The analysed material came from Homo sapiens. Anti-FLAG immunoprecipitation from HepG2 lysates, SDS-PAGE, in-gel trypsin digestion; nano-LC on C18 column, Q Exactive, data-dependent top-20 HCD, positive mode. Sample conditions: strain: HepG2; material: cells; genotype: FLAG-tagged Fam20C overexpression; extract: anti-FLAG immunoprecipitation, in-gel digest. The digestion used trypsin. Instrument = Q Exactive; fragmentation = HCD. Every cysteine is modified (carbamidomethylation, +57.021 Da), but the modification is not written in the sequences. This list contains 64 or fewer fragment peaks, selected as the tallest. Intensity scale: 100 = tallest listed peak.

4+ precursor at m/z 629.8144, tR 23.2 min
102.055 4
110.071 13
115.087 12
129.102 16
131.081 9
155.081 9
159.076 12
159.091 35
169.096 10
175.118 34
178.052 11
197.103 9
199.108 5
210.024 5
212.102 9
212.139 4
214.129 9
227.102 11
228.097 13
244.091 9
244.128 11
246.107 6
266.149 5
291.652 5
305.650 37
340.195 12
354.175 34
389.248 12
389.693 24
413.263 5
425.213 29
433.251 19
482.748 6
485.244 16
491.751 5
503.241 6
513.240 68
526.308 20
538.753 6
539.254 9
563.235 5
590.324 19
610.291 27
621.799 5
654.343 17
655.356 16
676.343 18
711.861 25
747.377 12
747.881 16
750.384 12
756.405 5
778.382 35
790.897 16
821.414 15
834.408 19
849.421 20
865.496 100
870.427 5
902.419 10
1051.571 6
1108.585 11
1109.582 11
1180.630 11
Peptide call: GRP(ox)GEPPAASSAAGDAGWPNKHTLR (confidence 70%) or none of these (confidence 30%)
Precursor neutral mass: 2515.228 Da
What each peak is: y1 175.118, y3 389.248, y4 526.308, y7 865.496, y7++ 433.251, y8 1051.571, y9 1108.585, y10++ 590.324, y12++ 676.343, y13++ 711.861, y14++ 747.377, y15++ 790.897, y16++ 834.408, b2 214.129, b5 513.240, b6 610.291, b6++ 305.650, b7++ 354.175, b8 778.382, b8++ 389.693, b9 849.421, b9++ 425.213, b2-NH3 197.103, b11-H2O++ 503.241, b12-H2O++ 538.753, b12-NH3++ 539.254, a5 485.244, a8 750.384, int. AS-CO 131.081, int. AS 159.076, int. PA 169.096, int. EP-CO 199.108, int. PN 212.102, int. EP 227.102, int. ASS-H2O 228.097, int. AGD 244.091, int. ASS 246.107, int. PPA 266.149, int. PNK 340.195, imm. E 102.055, imm. H 110.071, imm. W 159.091, y14++ isotope 747.881, y9 isotope 1109.582